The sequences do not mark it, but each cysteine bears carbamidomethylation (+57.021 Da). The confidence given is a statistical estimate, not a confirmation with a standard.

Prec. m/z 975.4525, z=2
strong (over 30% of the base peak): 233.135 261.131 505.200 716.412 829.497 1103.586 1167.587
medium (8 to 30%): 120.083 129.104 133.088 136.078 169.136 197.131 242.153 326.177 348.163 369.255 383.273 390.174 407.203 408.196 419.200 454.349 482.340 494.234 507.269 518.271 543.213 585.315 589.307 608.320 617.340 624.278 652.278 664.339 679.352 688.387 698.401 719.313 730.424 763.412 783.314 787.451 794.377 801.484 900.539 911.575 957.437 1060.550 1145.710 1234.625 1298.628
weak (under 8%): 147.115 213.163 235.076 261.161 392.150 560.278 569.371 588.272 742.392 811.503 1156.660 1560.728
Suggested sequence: M(+15.99)LEDFMPIYDATVM(+15.99)NK (firm)
Modifications: oxidation on M1 and oxidation on M14
Mass error: +14.6 ppm
Backbone bonds with an ion: 12 of 15
Protein match: Glutamyl-tRNA(Gln) amidotransferase subunit A (gatA, A0AAW9K2H9)
Residues: 93-108
Protein's organism: Carnobacterium maltaromaticum
Observed mass: 1948.890 Da
Order taken from the database: M1-L2, P7-Y9
Fragment assignments: imm F (120.08), y1-H2O (129.10), imm Y (136.08), y1 (147.12), b2-CH4SO (197.13), a2 (233.14), b2 (261.13), y2 (261.16), b3-CH4SO (326.18), int(TVM(+15.99)) (348.16), b3 (390.17), int(EDF) (392.15), y3 (408.20), int(ATVM(+15.99)) (419.20), b4 (505.20), y4 (507.27), int(PIYDA) (560.28), b5-CH4SO (588.27), y5 (608.32), a5 (624.28), b5 (652.28), y6 (679.35), b6-CH4SO (719.31), b6 (783.31), y7 (794.38), y10-CH4SO (1103.59), y10 (1167.59), y11-CH4SO (1234.63), y11 (1298.63), y13 (1560.73)

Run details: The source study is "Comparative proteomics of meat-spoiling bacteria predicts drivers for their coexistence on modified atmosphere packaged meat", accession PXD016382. Sample conditions: material: bacterial cells; medium: meat simulation medium; time: exponential growth phase. The digest was prepared with trypsin. Peptides were fragmented with HCD and the spectra were recorded on Q Exactive HF-X.